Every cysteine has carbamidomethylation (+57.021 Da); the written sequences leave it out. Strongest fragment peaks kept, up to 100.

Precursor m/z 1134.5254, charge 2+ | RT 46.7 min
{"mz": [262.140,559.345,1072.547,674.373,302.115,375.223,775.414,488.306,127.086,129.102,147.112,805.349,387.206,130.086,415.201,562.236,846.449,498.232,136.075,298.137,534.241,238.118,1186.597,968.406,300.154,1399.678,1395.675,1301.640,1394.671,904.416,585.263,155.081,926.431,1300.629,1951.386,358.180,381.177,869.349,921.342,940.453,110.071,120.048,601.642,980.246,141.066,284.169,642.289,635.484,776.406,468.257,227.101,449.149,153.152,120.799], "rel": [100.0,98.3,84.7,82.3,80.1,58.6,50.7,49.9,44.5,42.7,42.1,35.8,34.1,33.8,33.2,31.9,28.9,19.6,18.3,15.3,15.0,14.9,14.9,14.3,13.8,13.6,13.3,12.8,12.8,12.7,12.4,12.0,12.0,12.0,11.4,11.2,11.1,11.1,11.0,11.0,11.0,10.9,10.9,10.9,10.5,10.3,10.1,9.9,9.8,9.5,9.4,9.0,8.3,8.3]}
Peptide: GPM[Oxidation]IM[Oxidation]SGYVNDPEATNALIDK, very high, 99%
Mods: oxidation on M3 and oxidation on M5 | Formula: C96H154N24O35S2 | Calculated mass: 2267.0450 Da
Peaks accounted for: 262.140: y2, 559.345: y5, 302.115: b3, 375.223: y3, 488.306: y4, 127.086: a2, 129.102: y1-H2O, 147.112: y1, 805.349: b8-CH4SO, 387.206: a4, 130.086: y1-NH3, 415.201: b4, 562.236: b5, 136.075: imm Y, 298.137: internal PEA, 534.241: a5, 238.118: b3-CH4SO, 1186.597: y11, 968.406: b9, 1301.640: y12 M+1, 904.416: b9-CH4SO, 155.081: b2, 1300.629: y12, 358.180: internal PM[Oxidation]I, 869.349: b8, 642.289: b7-CH4SO, 227.101: internal PE

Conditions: Proteolytic enzyme: trypsin. The measurements used Q Exactive as the mass spectrometer and HCD for fragmentation.